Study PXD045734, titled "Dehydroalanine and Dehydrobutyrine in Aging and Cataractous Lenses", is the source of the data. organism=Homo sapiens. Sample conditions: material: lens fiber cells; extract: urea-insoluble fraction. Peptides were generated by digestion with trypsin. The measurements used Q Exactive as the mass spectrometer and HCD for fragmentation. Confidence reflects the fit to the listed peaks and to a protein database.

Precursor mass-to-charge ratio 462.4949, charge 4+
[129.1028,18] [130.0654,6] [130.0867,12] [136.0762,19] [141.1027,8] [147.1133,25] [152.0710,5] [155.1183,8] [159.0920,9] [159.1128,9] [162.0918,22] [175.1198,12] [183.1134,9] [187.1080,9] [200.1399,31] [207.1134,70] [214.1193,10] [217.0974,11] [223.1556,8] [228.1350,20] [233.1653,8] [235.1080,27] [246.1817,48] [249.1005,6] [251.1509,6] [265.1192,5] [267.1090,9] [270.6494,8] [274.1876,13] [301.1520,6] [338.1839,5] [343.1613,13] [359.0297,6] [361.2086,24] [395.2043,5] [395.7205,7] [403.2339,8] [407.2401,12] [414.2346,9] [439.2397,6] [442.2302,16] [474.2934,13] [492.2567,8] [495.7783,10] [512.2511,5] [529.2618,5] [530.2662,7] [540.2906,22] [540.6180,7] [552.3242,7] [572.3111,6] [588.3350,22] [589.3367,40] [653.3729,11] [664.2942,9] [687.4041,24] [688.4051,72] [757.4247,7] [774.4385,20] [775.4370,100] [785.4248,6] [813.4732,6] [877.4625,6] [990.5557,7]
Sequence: NIAYEH[Oxidation]ILSHLHEVR
Confidence in the match: likely, 70%
Lower-ranked matches: another sequence or form (unlikely, 30%)
Neutral mass: 1845.950 Da
Matched peaks: 200.1399 a2; 540.2906 y4; 228.1350 b2; 136.0762 immonium Y; 274.1876 y2; 175.1198 y1; 653.3729 y5; 495.7783 y8++; 403.2339 y3; 270.6494 y4++; 990.5557 y8; 552.3242 y9++; 395.7205 y6++; 540.6180 y13+++; 439.2397 y7++; 877.4625 y7; 529.2618 b9++; 338.1839 int LSH